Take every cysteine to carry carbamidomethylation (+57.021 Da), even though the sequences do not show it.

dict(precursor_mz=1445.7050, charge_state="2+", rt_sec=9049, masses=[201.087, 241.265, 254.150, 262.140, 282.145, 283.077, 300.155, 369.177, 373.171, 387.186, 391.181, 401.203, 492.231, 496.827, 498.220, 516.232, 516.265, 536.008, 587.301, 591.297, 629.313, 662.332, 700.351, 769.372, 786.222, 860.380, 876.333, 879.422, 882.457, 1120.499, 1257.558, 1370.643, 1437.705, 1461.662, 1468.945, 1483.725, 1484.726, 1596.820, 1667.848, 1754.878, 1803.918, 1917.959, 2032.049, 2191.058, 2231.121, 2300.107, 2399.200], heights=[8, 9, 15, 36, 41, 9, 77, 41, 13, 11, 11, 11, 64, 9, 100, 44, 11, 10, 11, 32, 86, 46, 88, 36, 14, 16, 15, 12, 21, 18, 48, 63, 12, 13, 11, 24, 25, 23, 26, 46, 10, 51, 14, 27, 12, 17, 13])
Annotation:
| m/z | ion |
|---|---|
| 498.220 | b5-H2O |
| 700.351 | b7 |
| 629.313 | b6 |
| 300.155 | b3 |
| 492.231 | y4 |
| 1370.643 | y12 |
| 1257.558 | y11 |
| 1754.878 | y16 |
| 662.332 | y6 |
| 516.232 | b5 |
| 369.177 | b4-H2O |
| 282.145 | b3-H2O |
| 262.140 | y2 |
| 591.297 | y5 |
| 2191.058 | y19 |
| 1667.848 | y15 |
| 1484.726 | y13 M+1 |
| 1483.725 | y13 |
| 1596.820 | y14 |
| 1120.499 | y10 |
| 2300.107 | b21 |
| 860.380 | b8 |
| 373.171 | y3-H2O |
| 387.186 | b4 |
| 391.181 | y3 |
| 401.203 | int SELA |
| 201.087 | b2 |
Best hit: (ac)-ASVSELACIYSALILHDDEVAVTEDK
Certainty: confident, 99%
Molecular formula: C125H200N30O46S
Share of listed intensity explained: 77%
Bonds covered: 19 of 25
From protein: Large ribosomal subunit protein P1 (RPLP1, A0A671WN82)
Residues: 2-27
Taxon: Sparus aurata
Precursor neutral mass: 2889.395 Da
Order not fixed by the main ion series: A1-S2, I9-Y10, D17-V20, D25-K26

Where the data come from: The sample is from Sparus aurata. Recorded for this sample: material: liver; trial: hypoxia; time: 48 h. Proteins were proteolysed with trypsin. The measurements were made on Q Exactive.